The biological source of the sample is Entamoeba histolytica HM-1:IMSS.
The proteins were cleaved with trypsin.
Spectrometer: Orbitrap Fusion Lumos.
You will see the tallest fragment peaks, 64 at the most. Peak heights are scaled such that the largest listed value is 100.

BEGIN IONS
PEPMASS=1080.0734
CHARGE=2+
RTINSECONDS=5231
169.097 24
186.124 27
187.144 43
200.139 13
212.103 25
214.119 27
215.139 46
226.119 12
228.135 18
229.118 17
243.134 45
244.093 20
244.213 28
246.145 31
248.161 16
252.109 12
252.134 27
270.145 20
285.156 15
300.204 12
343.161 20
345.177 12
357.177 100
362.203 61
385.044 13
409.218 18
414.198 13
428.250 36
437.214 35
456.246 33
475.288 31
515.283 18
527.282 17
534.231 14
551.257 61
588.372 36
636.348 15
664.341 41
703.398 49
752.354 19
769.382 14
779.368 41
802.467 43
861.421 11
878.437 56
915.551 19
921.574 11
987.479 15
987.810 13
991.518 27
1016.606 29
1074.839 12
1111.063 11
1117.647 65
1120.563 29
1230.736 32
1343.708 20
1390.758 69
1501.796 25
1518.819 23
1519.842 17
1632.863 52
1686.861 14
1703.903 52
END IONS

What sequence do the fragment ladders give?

Precursor record: m/z 1080.0734 | charge 2+ | neutral mass 2158.132 Da.

From the C-terminus, the y series, with water plus one proton (19.018) as its origin:
y2 248.161: +229.143 = tentatively K + T, order unknown
y3 362.203: +114.042 = N
y4 475.288: +113.085 = L/I
y5 588.372: +113.084 = L/I
y6 703.398: +115.026 = D
y7 802.467: +99.069 = V
y8 915.551: +113.084 = L/I
y9 1016.606: +101.055 = T
y10 1117.647: +101.041 = T
y11 1230.736: +113.089 = L/I
y12 1390.758: +160.022 = C(+57.02)
y13 1518.819: +128.061 = Q
y14 1632.863: +114.044 = N
y15 1703.903: +71.040 = A
Difference between MH+ and the last y ion: 455.24 = residues left unassigned

b series (read from the N-terminus; start 1.007, a proton):
b2 243.134: +242.127 = tentatively E + L/I, or K + N, order unknown
b3 357.177: +114.043 = N
b4 456.246: +99.069 = V
b5 527.282: +71.036 = A
b7 769.382: +242.100 = tentatively N + Q, order unknown

Partial sequence: {242.127}NVANQC[+57.0215]LTTLVDLLN{229.143}. L is written for L/I.

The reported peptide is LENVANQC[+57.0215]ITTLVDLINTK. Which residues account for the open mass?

The gap of 242.127 is LE, calculated 242.127.
The gap of 229.143 is TK, calculated 229.143.
The peptide's calculated mass is 2158.130 Da.

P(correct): 0.99
Fragment assignments:
  248.16 y2 +TK
  362.20 y3 +N
  475.29 y4 +I
  588.37 y5 +L
  703.40 y6 +D
  802.47 y7 +V
  915.55 y8 +L
  1016.61 y9 +T
  1117.65 y10 +T
  1230.74 y11 +I
  1390.76 y12 +C[+57.0215]
  1518.82 y13 +Q
  1632.86 y14 +N
  1703.90 y15 +A
  243.13 b2 +LE
  357.18 b3 +N
  456.25 b4 +V
  527.28 b5 +A
  769.38 b7 +NQ
  345.18 y3-NH3
  1501.80 y13-NH3
  1686.86 y15-NH3
  752.35 b7-NH3
  215.14 a2
  428.25 a4
  186.12 int(NV-CO)
  200.14 int(IN-CO)
  214.12 int(NV)
  228.14 int(IN)
  229.12 int(DL)
  244.09 int(EN)
  285.16 int(NVA)
  343.16 int(ENV)
  414.20 int(ENVA)